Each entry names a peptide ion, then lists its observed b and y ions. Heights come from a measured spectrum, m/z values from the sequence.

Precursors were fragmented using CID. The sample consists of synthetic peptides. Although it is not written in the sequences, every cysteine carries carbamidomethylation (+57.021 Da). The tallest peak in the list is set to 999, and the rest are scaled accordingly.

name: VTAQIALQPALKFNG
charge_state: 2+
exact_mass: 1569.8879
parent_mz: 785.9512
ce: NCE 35
mzs: [337.1506,373.7134,400.2191,465.2456,494.2847,513.3031,529.8033,578.3297,584.3402,586.3453,617.8795,649.3668,650.3746,685.8932,691.4138,697.4243,736.4170,746.4196,748.4352,825.4828,874.4781,922.5356,987.5622,993.5728,1058.5994,1106.6569,1171.6833,1234.7518,1299.7419,1381.8202]
intensities: [90,20,20,310,10,100,20,90,140,30,150,60,90,80,200,300,30,999,589,659,170,50,180,120,230,460,60,200,20,130]
annotation: ["y(3)","y(7)^2","b(4)","y(4)","y(9)^2","b(5)","y(10)^2","y(5)","b(6)","y(11)^2","b(12)^2","y(6)","y(12)^2","y(13)^2","b(13)^2","b(7)","y(14)^2","y(7)","b(14)^2","b(8)","y(8)","b(9)","y(9)","b(10)","y(10)","b(11)","y(11)","b(12)","y(12)","b(13)"]

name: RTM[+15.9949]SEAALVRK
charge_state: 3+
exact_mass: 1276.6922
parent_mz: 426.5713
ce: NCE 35
mzs: [129.5817,147.1128,258.1561,293.7054,303.2139,311.1367,329.2239,346.6552,382.1738,393.7452,402.2823,405.1915,492.2235,510.7790,515.3664,566.3006,586.4035,621.2661,657.4406,692.3032,763.3403]
intensities: [20,20,60,80,30,20,160,40,40,20,180,999,40,10,190,120,120,110,60,80,60]
annotation: ["b(2)^2","y(1)","b(2)","y(5)^2","y(2)","b(5)^2","y(6)^2","b(6)^2","b(7)^2","y(7)^2","y(3)","b(3)","b(4)","y(9)^2","y(4)","b(10)^2","y(5)","b(5)","y(6)","b(6)","b(7)"]

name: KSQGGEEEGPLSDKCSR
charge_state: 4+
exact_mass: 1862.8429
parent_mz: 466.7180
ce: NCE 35
mzs: [216.1343,229.6215,294.1428,321.4956,333.1554,340.5028,344.1928,358.6641,376.6714,383.5170,401.2143,422.1816,423.1854,426.5312,433.2134,451.6961,458.2358,481.7398,488.5526,507.5597,510.2506,550.2766,574.7719,579.2566,587.2784,600.2806,639.2932,703.8145,716.3210,845.3635,902.3850]
intensities: [50,20,130,120,30,170,140,250,110,90,60,30,280,170,40,170,659,370,20,100,879,40,999,110,220,10,450,20,80,20,10]
annotation: ["b(2)","b(5)^2","b(6)^2","y(8)^3","y(5)^2","y(9)^3","b(3)","b(7)^2","y(6)^2","y(10)^3","b(4)","y(3)","b(8)^2","y(11)^3","y(7)^2","b(9)^2","b(5)","y(8)^2","y(13)^3","y(14)^3","y(9)^2","y(4)","y(10)^2","y(16)^3","b(6)","b(12)^2","y(11)^2","y(12)^2","b(7)","b(8)","b(9)"]

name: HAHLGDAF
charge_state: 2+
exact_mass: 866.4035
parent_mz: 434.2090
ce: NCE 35
mzs: [166.0863,209.1033,237.1234,258.6375,316.1510,346.1622,352.1503,409.1718,459.2463,516.2678,522.2559,631.2947,659.3148,702.3318,730.3519]
intensities: [140,20,70,10,460,30,999,10,50,20,30,110,10,210,20]
annotation: ["y(1)","b(2)","y(2)","b(5)^2","b(6)^2","b(3)","y(3)","y(4)","b(4)","b(5)","y(5)","b(6)","y(6)","b(7)","y(7)"]

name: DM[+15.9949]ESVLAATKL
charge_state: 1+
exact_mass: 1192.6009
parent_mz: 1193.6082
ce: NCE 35
mzs: [361.2445,392.1122,432.2816,479.1442,503.3188,578.2126,616.4028,691.2967,715.4713,762.3339,802.5033,833.3710,931.5459,934.4186,1062.5135,1078.5813]
intensities: [20,130,90,40,300,30,340,170,90,410,260,509,130,579,310,999]
annotation: ["y(3)","b(3)","y(4)","b(4)","y(5)","b(5)","y(6)","b(6)","y(7)","b(7)","y(8)","b(8)","y(9)","b(9)","b(10)","y(10)"]

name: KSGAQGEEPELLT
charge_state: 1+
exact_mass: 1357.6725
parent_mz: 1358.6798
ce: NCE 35
mzs: [472.2514,529.2729,572.3290,658.3155,787.3581,884.4108,1013.4534,1015.4942,1126.5375,1143.5529,1230.5848,1239.6216]
intensities: [10,10,50,90,410,20,160,20,320,20,40,999]
annotation: ["b(5)","b(6)","y(5)","b(7)","b(8)","b(9)","b(10)","y(9)","b(11)","y(11)","y(12)","b(12)"]

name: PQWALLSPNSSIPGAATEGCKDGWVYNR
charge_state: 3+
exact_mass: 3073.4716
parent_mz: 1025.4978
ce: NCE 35
mzs: [412.1979,452.2252,455.2143,483.2350,551.2936,596.3191,627.7878,692.3091,709.4032,778.3516,794.3944,796.4352,890.9072,893.4880,909.4213,947.4492,990.9653,1007.5309,1091.5027,1140.0292,1141.0496,1181.5950,1183.5452,1240.0872,1254.5684,1262.5999,1294.6790,1296.6292,1332.1477,1425.1874,1555.6958,1780.8071]
intensities: [50,10,10,80,20,100,10,30,160,80,90,130,310,10,20,40,20,30,20,839,370,10,999,480,30,20,50,220,150,260,10,50]
annotation: ["b(3)","y(3)","y(7)^2","b(4)","y(4)","b(5)","y(10)^2","y(11)^2","b(6)","y(13)^2","y(6)","b(7)","y(16)^2","b(8)","y(7)","y(17)^2","y(18)^2","b(9)","y(20)^2","y(21)^2","b(22)^2","b(11)","y(22)^2","y(23)^2","y(10)","b(24)^2","b(12)","y(24)^2","y(25)^2","y(26)^2","y(13)","y(16)"]